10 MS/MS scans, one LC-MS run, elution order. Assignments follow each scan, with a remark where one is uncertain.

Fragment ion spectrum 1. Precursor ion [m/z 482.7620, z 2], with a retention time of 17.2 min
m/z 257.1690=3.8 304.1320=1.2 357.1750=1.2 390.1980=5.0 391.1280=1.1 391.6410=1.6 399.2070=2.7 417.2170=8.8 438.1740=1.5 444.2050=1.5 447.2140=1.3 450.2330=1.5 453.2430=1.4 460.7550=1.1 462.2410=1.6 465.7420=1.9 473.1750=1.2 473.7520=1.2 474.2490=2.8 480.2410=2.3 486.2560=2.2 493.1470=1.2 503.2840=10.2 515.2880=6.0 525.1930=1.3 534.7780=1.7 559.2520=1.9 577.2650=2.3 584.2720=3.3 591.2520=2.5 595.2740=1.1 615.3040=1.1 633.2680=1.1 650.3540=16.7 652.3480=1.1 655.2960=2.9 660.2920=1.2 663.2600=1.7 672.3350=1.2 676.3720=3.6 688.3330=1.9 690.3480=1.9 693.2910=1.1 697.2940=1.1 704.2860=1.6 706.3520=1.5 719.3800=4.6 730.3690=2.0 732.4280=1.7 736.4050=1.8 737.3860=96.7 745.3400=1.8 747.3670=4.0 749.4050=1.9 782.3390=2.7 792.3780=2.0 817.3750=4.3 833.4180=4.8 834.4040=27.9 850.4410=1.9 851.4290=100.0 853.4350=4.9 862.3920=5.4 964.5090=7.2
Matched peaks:
390.1980,y3
417.2170,y7-H2O++
462.2410,b4
473.7520,p-H2O++
474.2490,p-NH3++
486.2560,y4-NH3
503.2840,y4
650.3540,y5
672.3350,b6-NH3
719.3800,y6-H2O
737.3860,y6
833.4180,y7-H2O
834.4040,y7-NH3
851.4290,y7
964.5090,p
Proposed peptides:
1) INSFLNQ[+0.9840]K [0.60]
2) INSFLN[+0.9840]QK [0.35]
From protein: ATP synthase F0 subunit 8 (atp8, A0A222AK33); Residues: 111-118

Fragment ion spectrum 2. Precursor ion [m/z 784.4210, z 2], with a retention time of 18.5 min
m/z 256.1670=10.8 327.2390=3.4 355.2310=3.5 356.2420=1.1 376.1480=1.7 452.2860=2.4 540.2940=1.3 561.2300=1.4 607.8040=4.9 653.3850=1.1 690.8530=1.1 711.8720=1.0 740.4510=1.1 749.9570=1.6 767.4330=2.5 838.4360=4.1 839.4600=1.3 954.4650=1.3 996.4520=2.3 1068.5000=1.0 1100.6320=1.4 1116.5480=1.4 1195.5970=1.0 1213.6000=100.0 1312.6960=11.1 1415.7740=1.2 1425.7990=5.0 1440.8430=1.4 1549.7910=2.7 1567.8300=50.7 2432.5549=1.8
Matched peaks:
256.1670,b3
327.2390,a4
355.2310,b4
452.2860,b5
540.2940,y5
561.2300,internal-PYDAN
653.3850,y6
1116.5480,y10
1195.5970,y11-H2O
1213.6000,y11
1567.8300,p
Proposed peptides:
1) AALVPYDANIHNAAK [0.90]
Molecular formula: C70H110N20O21

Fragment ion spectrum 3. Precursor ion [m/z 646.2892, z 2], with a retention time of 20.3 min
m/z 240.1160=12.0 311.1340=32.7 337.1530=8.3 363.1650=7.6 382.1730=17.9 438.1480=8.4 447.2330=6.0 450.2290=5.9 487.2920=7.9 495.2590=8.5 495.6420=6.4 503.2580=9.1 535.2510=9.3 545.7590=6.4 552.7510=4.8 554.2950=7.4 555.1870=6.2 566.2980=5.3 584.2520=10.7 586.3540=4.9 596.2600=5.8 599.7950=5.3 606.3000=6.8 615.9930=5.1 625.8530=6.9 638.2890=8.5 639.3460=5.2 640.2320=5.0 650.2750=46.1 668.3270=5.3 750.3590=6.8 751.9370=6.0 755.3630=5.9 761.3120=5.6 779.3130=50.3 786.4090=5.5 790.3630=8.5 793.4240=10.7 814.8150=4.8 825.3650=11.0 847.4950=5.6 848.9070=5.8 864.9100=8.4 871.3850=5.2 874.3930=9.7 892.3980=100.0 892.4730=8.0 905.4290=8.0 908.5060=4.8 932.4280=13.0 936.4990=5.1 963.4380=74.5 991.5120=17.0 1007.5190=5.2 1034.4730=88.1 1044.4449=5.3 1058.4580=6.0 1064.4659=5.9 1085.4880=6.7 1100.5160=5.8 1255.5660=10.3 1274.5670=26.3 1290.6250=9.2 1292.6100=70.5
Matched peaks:
311.1340,b3-H2O
382.1730,b4-H2O
495.2590,b5-H2O
535.2510,y3
650.2750,y4
761.3120,y5-H2O
779.3130,y5
874.3930,y6-H2O
892.3980,y6
963.4380,y7
1034.4730,y8
Proposed peptides:
1) EQAALEDC[+71.0371]WR [0.70]
2) something unlisted [0.30]

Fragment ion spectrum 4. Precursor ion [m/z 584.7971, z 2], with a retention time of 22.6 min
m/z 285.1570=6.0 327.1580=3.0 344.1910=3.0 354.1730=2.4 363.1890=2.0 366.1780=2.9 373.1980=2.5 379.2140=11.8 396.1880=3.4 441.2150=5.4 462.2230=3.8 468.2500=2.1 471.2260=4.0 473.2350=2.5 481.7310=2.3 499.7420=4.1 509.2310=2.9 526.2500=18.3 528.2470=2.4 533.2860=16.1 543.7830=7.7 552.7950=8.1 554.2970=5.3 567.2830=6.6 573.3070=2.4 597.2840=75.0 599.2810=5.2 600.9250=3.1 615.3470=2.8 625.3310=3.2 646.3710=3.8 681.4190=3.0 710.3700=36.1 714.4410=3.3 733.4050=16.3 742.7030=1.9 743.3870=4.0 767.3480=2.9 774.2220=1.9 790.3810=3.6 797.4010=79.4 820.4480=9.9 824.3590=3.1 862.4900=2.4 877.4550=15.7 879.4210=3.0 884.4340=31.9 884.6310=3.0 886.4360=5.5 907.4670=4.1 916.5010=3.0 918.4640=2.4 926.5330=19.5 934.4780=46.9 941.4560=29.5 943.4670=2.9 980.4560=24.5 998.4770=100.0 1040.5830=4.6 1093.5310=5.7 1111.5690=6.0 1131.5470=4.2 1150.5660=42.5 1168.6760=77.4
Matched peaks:
285.1570,b4
379.2140,y3
441.2150,b6-H2O
462.2230,y9-H2O++
499.7420,y10++
526.2500,y4
533.2860,y5-CH4SO
552.7950,p-CH4SO++
554.2970,b7-H2O
597.2840,y5
625.3310,b8-H2O
646.3710,y6-CH4SO
710.3700,y6
733.4050,y7-CH4SO
790.3810,b9
797.4010,y7
877.4550,y9-CH4SO
884.4340,y8
934.4780,y10-CH4SO
941.4560,y9
998.4770,y10
1111.5690,y11
Proposed peptides:
1) GLGGSSIAM[+15.9949]FGR [0.99]
Molecular formula: C49H81N15O16S

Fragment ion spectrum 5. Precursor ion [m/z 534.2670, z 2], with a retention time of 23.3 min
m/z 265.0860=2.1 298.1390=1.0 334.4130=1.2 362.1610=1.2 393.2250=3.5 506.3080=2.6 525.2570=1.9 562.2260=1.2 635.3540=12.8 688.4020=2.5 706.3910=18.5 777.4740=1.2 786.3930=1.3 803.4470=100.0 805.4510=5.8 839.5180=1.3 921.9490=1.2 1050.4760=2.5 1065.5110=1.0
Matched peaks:
265.0860,b2
298.1390,internal-PAE
393.2250,y3
506.3080,y4
525.2570,p-H2O++
562.2260,b5
635.3540,y5
706.3910,y6
803.4470,y7
Proposed peptides:
1) M[+31.9898]TPAEIFAR [0.90]
Molecular formula: C46H74N12O15S

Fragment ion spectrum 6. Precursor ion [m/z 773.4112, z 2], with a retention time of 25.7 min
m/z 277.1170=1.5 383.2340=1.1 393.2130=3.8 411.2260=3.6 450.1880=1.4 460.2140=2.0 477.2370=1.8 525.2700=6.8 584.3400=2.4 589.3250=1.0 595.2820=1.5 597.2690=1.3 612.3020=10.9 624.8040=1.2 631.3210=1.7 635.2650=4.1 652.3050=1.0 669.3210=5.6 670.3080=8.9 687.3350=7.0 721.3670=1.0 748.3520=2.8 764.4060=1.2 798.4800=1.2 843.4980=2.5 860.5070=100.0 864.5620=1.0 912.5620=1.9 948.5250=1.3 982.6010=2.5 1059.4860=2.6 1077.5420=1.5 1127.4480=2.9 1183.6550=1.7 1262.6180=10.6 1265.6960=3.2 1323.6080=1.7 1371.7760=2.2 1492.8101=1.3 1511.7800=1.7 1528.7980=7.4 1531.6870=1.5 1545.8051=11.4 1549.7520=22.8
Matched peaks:
450.1880,y4
584.3400,b5
635.2650,y6
748.3520,y7
764.4060,p-H2O++
798.4800,b7
982.6010,b9
1059.4860,y10-NH3
1183.6550,b11
Proposed peptides:
1) IDKINTLLANSSQQ[+0.9840] [0.55]
2) IDKINTLLANSSQ[+0.9840]Q [0.25]
3) something unlisted [0.20]

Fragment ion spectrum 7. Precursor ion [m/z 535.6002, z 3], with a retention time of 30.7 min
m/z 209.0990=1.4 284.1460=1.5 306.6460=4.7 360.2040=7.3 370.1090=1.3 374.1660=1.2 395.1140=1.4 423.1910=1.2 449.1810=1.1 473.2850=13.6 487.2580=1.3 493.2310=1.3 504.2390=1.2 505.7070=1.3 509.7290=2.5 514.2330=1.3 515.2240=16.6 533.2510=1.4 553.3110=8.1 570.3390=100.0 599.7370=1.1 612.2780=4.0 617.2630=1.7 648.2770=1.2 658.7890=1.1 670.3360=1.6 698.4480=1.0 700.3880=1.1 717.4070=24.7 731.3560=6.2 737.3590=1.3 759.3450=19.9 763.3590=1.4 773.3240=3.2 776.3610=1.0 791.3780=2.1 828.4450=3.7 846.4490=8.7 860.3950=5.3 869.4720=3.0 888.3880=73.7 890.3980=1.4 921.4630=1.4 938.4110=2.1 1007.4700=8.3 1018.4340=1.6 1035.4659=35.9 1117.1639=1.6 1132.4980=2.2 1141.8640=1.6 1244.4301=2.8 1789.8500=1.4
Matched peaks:
306.6460,b5++
360.2040,y4
473.2850,y5
487.2580,internal-EFPL
515.2240,b4
553.3110,y6-NH3
570.3390,y6
612.2780,b5
700.3880,y7-NH3
717.4070,y7
731.3560,a6
759.3450,b6
828.4450,y8-H2O
846.4490,y8
860.3950,a7
888.3880,b7
1007.4700,a8
1018.4340,b8-NH3
1035.4659,b8
1132.4980,b9
Proposed peptides:
1) DRN[+0.9840]QPFEFPLGAGR [0.50]
2) DRNQ[+0.9840]PFEFPLGAGR [0.45]

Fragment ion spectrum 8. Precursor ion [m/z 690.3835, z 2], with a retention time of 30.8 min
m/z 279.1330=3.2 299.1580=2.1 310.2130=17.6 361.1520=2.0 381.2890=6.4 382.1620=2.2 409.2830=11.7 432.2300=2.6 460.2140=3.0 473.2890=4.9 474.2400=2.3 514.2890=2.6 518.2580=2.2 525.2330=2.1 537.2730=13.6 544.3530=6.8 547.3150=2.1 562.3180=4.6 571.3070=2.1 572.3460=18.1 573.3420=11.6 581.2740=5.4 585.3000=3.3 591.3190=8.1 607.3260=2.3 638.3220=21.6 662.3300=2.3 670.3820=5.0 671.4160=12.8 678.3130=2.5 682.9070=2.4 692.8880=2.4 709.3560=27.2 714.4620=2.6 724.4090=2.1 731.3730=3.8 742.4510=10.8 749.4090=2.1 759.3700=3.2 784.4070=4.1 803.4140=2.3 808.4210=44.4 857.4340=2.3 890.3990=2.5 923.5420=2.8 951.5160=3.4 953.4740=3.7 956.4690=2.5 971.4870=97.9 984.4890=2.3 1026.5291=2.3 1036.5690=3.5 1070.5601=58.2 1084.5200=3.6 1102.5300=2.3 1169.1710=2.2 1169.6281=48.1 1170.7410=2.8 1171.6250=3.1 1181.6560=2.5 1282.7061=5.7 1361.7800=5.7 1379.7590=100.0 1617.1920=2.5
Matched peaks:
310.2130,b3
381.2890,a4
409.2830,b4
537.2730,y5
544.3530,a5
572.3460,b5
638.3220,y6
671.4160,b6
709.3560,y7
714.4620,a7
742.4510,b7
808.4210,y8
953.4740,y9-H2O
971.4870,y9
1070.5601,y10
1169.6281,y11
1282.7061,y12
1379.7590,p
Proposed peptides:
1) PIVVYVATGGEFK [0.99]
Molecular formula: C66H102N14O18

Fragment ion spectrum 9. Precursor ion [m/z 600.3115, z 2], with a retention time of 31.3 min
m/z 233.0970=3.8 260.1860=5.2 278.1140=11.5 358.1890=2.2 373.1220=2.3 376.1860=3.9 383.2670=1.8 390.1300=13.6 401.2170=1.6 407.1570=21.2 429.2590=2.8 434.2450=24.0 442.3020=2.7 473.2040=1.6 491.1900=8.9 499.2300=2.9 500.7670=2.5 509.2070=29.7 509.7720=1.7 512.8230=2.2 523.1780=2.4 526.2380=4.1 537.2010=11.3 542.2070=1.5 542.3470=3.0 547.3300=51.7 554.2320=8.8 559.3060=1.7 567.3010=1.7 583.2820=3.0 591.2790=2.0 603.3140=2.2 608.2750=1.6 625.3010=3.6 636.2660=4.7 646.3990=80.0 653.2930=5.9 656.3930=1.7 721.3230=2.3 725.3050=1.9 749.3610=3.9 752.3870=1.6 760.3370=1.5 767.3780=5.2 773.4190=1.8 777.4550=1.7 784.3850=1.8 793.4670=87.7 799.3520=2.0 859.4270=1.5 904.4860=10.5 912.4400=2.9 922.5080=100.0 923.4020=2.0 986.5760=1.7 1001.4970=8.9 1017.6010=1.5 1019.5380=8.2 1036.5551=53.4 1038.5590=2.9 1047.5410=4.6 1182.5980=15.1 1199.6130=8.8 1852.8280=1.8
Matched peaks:
278.1140,b2
376.1860,internal-EFV
390.1300,b3-NH3
407.1570,b3
434.2450,y3
509.7720,y8-H2O++
537.2010,b4-NH3
547.3300,y4
554.2320,b4
625.3010,a5
636.2660,b5-NH3
646.3990,y5
653.2930,b5
749.3610,b6-NH3
793.4670,y6
922.5080,y7
923.4020,b7-NH3
1019.5380,y8-NH3
1036.5551,y8
1199.6130,p
Proposed peptides:
1) YNEFVLC[+71.0371]LK [0.75]
2) something unlisted [0.25]

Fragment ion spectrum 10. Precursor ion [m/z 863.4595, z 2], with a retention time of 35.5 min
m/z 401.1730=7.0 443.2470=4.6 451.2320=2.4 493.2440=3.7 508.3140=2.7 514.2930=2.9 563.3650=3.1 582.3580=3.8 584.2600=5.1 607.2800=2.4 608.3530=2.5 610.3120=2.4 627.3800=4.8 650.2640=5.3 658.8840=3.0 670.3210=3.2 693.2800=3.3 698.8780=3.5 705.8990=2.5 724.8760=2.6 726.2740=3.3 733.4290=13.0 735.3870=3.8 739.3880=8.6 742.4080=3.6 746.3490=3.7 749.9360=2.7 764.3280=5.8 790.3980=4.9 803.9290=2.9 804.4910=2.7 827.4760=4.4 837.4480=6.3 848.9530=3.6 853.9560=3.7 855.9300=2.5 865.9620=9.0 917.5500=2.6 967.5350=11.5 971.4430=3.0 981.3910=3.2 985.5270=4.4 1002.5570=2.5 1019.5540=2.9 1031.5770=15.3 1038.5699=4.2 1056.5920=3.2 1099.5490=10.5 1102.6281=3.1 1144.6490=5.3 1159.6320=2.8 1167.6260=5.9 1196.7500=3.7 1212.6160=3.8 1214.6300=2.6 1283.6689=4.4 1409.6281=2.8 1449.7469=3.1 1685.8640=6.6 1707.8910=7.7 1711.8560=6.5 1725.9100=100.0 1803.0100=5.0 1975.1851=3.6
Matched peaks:
443.2470,b4
508.3140,y4
514.2930,b5
627.3800,b6
698.8780,y12++
742.4080,b7
837.4480,y7
1099.5490,y9
1212.6160,y10
1283.6689,y11
1725.9100,p
Proposed peptides:
1) LN[+0.9840]TLAIDFTNNFITK [0.85]
2) something unlisted [0.15]
Molecular formula: C79H124N18O25; From protein: ATP synthase subunit alpha (atp1, A0A222AK68); Residues: 495-509

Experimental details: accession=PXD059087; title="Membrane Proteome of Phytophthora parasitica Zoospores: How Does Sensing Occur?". This one is from Phytophthora nicotianae. Sample conditions: material: zoospore flagella membrane fraction; time: zoospore stage; medium: V8 liquid medium, then 2% water agar for 7 days, zoospores released in water; extract: membrane-enriched (Mem-PER), SDS-PAGE gel band in-gel tryptic digest. Peptides were generated by digestion with trypsin. Acquisition instrument: timsTOF Pro.